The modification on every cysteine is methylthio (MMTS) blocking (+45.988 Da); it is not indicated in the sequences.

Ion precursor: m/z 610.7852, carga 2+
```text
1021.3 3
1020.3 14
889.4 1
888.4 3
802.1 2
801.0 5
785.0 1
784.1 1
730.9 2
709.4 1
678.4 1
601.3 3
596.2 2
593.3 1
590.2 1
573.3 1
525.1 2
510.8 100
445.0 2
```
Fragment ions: y(5) (525.1), y(10) (1020.3), y(10)^2 (510.8), y(10) iso1 (1021.3)
Candidates:
  SIPDVLAGGCDK (90%)
Modifications: only the fixed ones | Elemental formula: C50H85N13O18S2 | Monoisotopic mass: 1219.5577 Da | Share of listed intensity explained: 81% | Backbone bonds with an ion: 2 of 11 | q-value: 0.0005 | Measured neutral mass: 1219.556 Da

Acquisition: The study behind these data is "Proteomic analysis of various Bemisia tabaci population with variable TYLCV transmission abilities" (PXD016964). The biological source of the sample is Bemisia tabaci. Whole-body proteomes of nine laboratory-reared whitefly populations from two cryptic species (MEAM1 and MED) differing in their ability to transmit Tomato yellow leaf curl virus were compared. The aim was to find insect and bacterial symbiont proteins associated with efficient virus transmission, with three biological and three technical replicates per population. Adults ground in liquid nitrogen, TCA-acetone precipitation, urea solubilisation, DTT reduction, MMTS blocking, trypsin digestion, SPE desalting; nanoLC C18 on LTQ Orbitrap Velos, top-10 DDA, triplicate injections with blanks. Experimental condition: material: whole adult insects; medium: cotton seedlings. The peptides come from proteins digested with trypsin. Run on LTQ Orbitrap Velos. Low-resolution MS/MS; allow 0.5 m/z on fragment masses.